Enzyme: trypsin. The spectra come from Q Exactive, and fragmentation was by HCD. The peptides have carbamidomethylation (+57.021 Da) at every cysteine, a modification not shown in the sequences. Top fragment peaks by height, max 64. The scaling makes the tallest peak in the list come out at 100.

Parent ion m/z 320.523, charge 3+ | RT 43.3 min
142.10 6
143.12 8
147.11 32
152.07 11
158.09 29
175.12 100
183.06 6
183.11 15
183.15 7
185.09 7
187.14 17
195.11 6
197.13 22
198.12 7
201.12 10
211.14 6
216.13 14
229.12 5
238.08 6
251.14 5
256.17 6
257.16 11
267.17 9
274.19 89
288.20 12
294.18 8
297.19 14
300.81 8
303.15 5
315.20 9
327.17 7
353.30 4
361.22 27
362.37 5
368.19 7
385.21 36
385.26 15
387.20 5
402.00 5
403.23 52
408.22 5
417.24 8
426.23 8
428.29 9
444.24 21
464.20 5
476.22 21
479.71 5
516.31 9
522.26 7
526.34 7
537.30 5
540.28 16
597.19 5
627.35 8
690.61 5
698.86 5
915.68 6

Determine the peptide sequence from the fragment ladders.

A neutral mass of 958.547 Da follows from the precursor at m/z 320.523 with charge 3+.

The y series is read from the C-terminus and starts from water plus a proton (19.018):
y1 175.12: +156.10 = R
y2 274.19: +99.07 = V
y3 403.23: +129.04 = E
y4 516.31: +113.08 = L/I
From the last y ion up to MH+: 443.24 = residues not identified by this step

b-ion series, N-terminus onward, starting at 1.007 (a proton):
b2 216.13: +215.12 = a mass that would fit K + S
b3 315.20: +99.07 = V
b4 444.24: +129.04 = E

Putting the steps together: {215.12}VELEVR. This is not a full sequence. Read L as L or I.

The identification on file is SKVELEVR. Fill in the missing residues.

Gap 215.12 -> SK (215.127)
Calculated mass 958.545 Da; observed 958.547 Da.

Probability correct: 0.99
Assigned peaks: 175.12 = y1, 274.19 = y2, 403.23 = y3, 516.31 = y4, 216.13 = b2, 315.20 = b3, 444.24 = b4, 158.09 = y1-NH3, 257.16 = y2-NH3, 627.35 = y5-H2O, 198.12 = b2-H2O, 297.19 = b3-H2O, 426.23 = b4-H2O, 201.12 = internal VE-CO, 229.12 = internal VE